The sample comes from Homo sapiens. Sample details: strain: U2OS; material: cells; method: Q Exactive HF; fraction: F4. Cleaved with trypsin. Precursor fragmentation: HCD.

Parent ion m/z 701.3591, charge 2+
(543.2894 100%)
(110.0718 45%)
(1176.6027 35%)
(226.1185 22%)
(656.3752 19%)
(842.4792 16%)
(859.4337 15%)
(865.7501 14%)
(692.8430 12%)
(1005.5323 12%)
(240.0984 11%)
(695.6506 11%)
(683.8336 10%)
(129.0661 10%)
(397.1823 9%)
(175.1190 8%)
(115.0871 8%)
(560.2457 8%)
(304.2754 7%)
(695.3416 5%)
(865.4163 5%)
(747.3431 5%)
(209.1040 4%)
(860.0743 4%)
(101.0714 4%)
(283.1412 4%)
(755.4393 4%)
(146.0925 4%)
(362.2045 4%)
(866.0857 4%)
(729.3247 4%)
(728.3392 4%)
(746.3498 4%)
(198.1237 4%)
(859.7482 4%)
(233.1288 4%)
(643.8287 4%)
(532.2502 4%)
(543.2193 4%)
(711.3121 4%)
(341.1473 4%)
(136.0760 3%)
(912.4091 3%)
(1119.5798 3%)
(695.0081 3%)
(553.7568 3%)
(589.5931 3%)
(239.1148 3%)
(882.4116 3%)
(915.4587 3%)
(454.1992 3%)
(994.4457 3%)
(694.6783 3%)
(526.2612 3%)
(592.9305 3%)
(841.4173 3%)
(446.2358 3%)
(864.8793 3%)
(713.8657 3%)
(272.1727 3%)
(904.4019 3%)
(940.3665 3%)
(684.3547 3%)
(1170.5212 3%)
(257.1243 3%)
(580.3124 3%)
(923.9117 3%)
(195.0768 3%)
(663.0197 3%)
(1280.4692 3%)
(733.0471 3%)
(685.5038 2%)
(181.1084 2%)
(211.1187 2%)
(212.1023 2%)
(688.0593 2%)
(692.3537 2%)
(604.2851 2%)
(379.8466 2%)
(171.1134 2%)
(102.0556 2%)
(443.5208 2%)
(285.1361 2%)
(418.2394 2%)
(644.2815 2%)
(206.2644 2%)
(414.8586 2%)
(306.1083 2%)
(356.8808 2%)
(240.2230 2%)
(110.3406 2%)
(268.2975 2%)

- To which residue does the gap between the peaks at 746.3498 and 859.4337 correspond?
  The distance between the peaks is 113.0839, which fits the residue mass of leucine or isoleucine (L/I), 113.0841.

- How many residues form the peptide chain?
  The peptide has 13 residues.

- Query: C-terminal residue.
  R, that is, arginine.

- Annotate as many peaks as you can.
  175.1190 → y1 +R
446.2358 → y4 +PSS
543.2894 → y5 +P
656.3752 → y6 +I
755.4393 → y7 +V
842.4792 → y8 +S
1005.5323 → y9 +Y
1119.5798 → y10 +N
1176.6027 → y11 +G
226.1185 → b2 +PQ
283.1412 → b3 +G
397.1823 → b4 +N
560.2457 → b5 +Y
746.3498 → b7 +SV
859.4337 → b8 +I
526.2612 → y5-NH3
643.8287 → y12-H2O(2+)
543.2193 → b5-NH3
728.3392 → b7-H2O
729.3247 → b7-NH3
841.4173 → b8-H2O
198.1237 → a2
532.2502 → a5
692.3537 → prec-H2O(2+)
692.8430 → prec-NH3(2+)
101.0714 → immonium Q
136.0760 → immonium Y

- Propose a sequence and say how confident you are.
  PQGNYSVIPPSSR [0.99]